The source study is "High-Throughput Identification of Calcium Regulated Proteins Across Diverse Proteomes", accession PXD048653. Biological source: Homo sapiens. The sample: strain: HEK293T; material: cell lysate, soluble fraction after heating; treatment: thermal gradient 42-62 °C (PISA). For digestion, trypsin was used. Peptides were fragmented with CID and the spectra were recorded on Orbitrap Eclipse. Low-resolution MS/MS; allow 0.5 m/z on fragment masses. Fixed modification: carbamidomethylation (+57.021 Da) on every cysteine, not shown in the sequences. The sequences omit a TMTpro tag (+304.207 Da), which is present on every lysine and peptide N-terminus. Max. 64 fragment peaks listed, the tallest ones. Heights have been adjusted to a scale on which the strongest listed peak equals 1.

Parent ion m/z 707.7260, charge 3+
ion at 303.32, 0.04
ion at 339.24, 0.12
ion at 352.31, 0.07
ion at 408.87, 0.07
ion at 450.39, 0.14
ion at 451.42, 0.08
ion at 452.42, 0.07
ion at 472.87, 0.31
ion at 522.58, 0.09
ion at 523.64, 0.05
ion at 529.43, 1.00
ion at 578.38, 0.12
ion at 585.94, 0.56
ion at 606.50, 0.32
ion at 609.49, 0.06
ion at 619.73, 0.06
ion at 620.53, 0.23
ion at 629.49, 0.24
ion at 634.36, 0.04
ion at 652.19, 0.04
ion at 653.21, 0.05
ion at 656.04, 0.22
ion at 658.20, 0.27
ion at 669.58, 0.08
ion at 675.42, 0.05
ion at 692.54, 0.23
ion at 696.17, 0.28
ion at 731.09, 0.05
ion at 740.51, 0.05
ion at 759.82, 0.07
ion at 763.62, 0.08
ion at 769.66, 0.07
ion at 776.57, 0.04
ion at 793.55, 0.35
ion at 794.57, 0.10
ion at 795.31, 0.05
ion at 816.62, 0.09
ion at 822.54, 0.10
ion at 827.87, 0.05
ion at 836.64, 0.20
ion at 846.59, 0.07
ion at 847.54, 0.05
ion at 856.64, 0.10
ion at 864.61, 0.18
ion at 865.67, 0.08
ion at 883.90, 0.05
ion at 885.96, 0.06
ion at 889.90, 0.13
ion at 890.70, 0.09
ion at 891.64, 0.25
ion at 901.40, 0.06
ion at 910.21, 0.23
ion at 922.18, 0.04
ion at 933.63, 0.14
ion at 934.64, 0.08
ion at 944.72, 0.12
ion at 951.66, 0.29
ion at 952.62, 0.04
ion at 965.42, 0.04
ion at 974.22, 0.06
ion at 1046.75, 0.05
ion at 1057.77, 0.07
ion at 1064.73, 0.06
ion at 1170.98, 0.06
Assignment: SDVPIQLLSATNQFQR
Probability correct: 0.99
Error: +0.5 ppm | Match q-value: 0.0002 | Taxon: Homo sapiens | Neutral mass: 2120.156 Da
Matched peaks: 303.32 is y(2) | 450.39 is y(3) | 472.87 is b(6) 2+ | 529.43 is b(7) 2+ | 578.38 is y(4) | 585.94 is b(8) 2+ | 606.50 is b(3) | 620.53 is b(9)-H2O 2+ | 629.49 is b(9) 2+ | 656.04 is b(10)-H2O 2+ | 692.54 is y(5) | 763.62 is b(12)-H2O 2+ | 776.57 is y(6)-NH3 | 793.55 is y(6) | 794.57 is y(6) isotope | 816.62 is b(5) | 836.64 is b(13) 2+ | 846.59 is y(7)-H2O | 856.64 is y(15)-H2O 2+ | 864.61 is y(7) | 910.21 is b(14) 2+ | 933.63 is y(8)-H2O | 944.72 is b(6) | 951.66 is y(8) | 952.62 is y(8) isotope | 974.22 is b(15) 2+ | 1057.77 is b(7) | 1064.73 is y(9) | 1170.98 is b(8)